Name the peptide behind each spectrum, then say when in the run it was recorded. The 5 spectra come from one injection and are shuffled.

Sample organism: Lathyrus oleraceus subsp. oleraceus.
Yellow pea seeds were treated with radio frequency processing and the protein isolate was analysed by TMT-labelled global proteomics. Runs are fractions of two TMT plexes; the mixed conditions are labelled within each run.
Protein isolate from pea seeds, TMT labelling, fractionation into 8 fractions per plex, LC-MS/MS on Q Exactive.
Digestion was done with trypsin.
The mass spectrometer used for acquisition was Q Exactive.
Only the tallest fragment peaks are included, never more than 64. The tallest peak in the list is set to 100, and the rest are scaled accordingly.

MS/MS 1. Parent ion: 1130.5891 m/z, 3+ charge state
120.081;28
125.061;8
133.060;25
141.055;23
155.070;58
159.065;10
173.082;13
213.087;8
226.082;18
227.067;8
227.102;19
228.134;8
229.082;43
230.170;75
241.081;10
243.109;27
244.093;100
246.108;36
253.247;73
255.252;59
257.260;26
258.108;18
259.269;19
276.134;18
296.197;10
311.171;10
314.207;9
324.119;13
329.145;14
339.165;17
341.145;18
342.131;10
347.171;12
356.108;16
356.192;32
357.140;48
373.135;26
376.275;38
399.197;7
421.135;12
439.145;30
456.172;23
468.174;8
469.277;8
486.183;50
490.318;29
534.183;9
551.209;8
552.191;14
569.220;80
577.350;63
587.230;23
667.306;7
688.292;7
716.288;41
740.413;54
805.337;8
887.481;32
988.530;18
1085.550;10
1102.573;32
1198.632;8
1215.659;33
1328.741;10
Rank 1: [Acetyl]-ADQETFAFQAEINQLLSLIINTFYSNK[TMT6plex]
Confidence: secure
Other possibilities: none found
Assignments:
120.081	immonium F
228.134	internal-IN
229.082	b2
230.170	whole tag
243.109	internal-NQ
244.093	internal-DQ
258.108	internal-QE
276.134	internal-FQ
296.197	internal-LLS-H2O
314.207	internal-LLS
329.145	a3
347.171	internal-AFQ
356.192	internal-INQ
357.140	b3
373.135	internal-DQE
376.275	y1
468.174	b4-H2O
469.277	internal-INQL
486.183	b4
490.318	y2
569.220	b5-H2O
577.350	y3
587.230	b5
716.288	b6-H2O
740.413	y4
805.337	b7
887.481	y5
988.530	y6
1085.550	y7-NH3
1102.573	y7
1198.632	y8-NH3
1215.659	y8
1328.741	y9
Elution time: 119.1 minutes

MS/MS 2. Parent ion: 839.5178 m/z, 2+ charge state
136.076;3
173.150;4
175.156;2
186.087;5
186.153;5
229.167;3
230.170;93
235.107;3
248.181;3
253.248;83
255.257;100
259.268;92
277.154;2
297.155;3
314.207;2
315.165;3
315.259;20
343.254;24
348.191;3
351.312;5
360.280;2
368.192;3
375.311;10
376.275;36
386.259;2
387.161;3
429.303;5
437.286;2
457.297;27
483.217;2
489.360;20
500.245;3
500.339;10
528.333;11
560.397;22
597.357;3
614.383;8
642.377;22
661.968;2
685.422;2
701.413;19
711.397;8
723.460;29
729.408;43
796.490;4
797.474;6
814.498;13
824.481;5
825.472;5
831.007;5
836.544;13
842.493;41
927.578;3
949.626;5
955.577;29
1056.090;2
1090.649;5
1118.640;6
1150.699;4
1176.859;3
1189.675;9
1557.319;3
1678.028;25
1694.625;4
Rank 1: [TMT6plex]-VQRWRYALK[TMT6plex]
Confidence: secure
Other possibilities: none found
Assignments:
136.076	immonium Y
230.170	whole tag
348.191	internal-YAL
376.275	y1
429.303	a2
457.297	b2
489.360	y2
560.397	y3
723.460	y4
831.007	p-NH3++
927.578	a5
955.577	b5
1090.649	a6
1118.640	b6
1189.675	b7
1678.028	p
Elution time: 73.0 minutes

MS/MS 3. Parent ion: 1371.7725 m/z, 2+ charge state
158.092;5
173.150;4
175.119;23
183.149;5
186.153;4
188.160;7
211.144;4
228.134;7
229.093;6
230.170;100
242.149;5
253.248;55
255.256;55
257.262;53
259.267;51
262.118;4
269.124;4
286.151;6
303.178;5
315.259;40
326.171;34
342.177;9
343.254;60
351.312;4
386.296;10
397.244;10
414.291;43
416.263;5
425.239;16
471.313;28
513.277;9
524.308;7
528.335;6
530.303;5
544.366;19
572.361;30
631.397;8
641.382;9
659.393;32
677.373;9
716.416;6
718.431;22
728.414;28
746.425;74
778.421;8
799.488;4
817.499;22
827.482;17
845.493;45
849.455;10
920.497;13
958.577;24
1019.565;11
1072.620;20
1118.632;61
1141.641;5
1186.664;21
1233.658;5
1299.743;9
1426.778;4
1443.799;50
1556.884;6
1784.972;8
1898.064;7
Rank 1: [TMT6plex]-LAGTSSVINNLPLDVVAATFNLQR
Confidence: secure
Other possibilities: none found
Assignments:
158.092	y1-NH3
175.119	y1
183.149	internal-LP-CO
211.144	internal-LP
228.134	internal-IN
229.093	internal-NN
230.170	whole tag
242.149	internal-LQ
262.118	internal-FN
286.151	y2-NH3
303.178	y2
315.259	a1
326.171	internal-PLD
342.177	internal-INN
343.254	b1
386.296	a2
414.291	b2
416.263	y3
425.239	internal-PLDV
471.313	b3
513.277	y4-NH3
524.308	internal-PLDVV
530.303	y4
544.366	a4
572.361	b4
631.397	a5
641.382	b5-H2O
659.393	b5
677.373	y5
718.431	a6
728.414	b6-H2O
746.425	b6
778.421	y6
817.499	a7
827.482	b7-H2O
845.493	b7
849.455	y7
920.497	y8
958.577	b8
1019.565	y9
1072.620	b9
1118.632	y10
1186.664	b10
1233.658	y11
1299.743	b11
1426.778	y13-NH3
1443.799	y13
1556.884	y14
1784.972	y16
1898.064	y17
Elution time: 97.0 minutes

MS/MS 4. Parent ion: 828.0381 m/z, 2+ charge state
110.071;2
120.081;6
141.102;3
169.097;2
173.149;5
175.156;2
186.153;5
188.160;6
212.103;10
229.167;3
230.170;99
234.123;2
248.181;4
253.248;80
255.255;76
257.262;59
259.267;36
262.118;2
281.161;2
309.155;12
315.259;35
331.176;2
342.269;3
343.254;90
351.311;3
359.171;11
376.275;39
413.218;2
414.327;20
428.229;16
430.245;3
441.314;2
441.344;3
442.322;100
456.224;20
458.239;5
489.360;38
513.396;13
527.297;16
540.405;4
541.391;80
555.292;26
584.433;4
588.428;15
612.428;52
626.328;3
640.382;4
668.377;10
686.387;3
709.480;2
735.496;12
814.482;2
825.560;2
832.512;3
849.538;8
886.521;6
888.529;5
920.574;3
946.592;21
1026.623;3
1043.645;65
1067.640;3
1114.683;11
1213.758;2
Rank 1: [TMT6plex]-LVVAPPNFVIK[TMT6plex]
Confidence: secure
Other possibilities: none found
Assignments:
120.081	immonium F
141.102	internal-AP-CO
169.097	internal-AP
212.103	internal-PN
230.170	whole tag
234.123	internal-NF-CO
262.118	internal-NF
309.155	internal-PPN
315.259	a1
343.254	b1
359.171	internal-PNF
376.275	y1
414.327	a2
442.322	b2
456.224	internal-PPNF
458.239	internal-PNFV
489.360	y2
513.396	a3
541.391	b3
555.292	internal-PPNFV
584.433	a4
588.428	y3
612.428	b4
668.377	internal-PPNFVI
709.480	b5
735.496	y4
832.512	y5-NH3
849.538	y5
920.574	b7
946.592	y6
1026.623	y7-NH3
1043.645	y7
1067.640	b8
1114.683	y8
1213.758	y9
Elution time: 75.3 minutes

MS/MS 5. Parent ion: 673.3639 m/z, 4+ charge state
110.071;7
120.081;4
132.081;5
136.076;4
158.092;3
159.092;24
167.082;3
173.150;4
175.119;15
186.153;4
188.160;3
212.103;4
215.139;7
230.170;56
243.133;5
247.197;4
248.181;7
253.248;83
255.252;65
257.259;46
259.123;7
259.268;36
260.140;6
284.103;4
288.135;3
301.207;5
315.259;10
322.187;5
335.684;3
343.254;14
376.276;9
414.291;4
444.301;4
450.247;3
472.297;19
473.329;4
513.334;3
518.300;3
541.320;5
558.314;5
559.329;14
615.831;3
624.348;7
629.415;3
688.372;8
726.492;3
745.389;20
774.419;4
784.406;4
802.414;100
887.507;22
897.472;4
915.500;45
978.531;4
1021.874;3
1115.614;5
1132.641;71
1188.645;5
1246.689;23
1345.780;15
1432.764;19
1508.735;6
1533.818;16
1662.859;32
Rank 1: [TMT6plex]-IESEGGLIETWNPNNK[TMT6plex]QFR
Confidence: secure
Other possibilities: none found
Assignments:
120.081	immonium F
158.092	y1-NH3
159.092	immonium W
175.119	y1
212.103	internal-NP
215.139	internal-IE-CO
230.170	whole tag
243.133	internal-IE
260.140	internal-TW-CO
288.135	internal-TW
315.259	a1
322.187	y2
343.254	b1
444.301	a2
450.247	y3
472.297	b2
518.300	y6++
541.320	b3-H2O
558.314	y7-NH3++
559.329	b3
688.372	b4
745.389	b5
774.419	a6
784.406	b6-H2O
802.414	b6
887.507	a7
915.500	b7
1115.614	y7-NH3
1132.641	y7
1246.689	y8
1432.764	y9
1533.818	y10
1662.859	y11
Elution time: 61.0 minutes